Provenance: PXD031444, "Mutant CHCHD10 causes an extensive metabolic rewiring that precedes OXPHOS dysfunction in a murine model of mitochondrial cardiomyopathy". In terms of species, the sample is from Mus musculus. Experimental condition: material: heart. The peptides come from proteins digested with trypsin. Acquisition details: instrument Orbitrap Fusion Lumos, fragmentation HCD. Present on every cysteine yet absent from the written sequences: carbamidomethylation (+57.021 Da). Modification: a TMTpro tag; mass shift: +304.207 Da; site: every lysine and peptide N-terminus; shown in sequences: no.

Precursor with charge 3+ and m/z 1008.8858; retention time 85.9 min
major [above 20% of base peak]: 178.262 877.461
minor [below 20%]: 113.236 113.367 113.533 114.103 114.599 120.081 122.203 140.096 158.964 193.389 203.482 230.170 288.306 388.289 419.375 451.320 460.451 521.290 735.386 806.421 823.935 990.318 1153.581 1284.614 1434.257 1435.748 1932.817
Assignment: ESVN[Deamidated]AAFEMTLTEGNKLEK 0.90
PTMs: deamidation on N4 | Calculated monoisotopic mass: 3023.6307 Da | Intensity explained: 31% | Protein match: Enoyl-CoA hydratase, mitochondrial (Echs1, Q8BH95) | Location: 242-260 | Protein's organism: Mus musculus | Neutral mass: 3023.636 Da
Peaks accounted for: immonium F 120.081, y1 451.320, b2 521.290, b4 735.386, b5 806.421, b6 877.461, b8 1153.581, b9 1284.614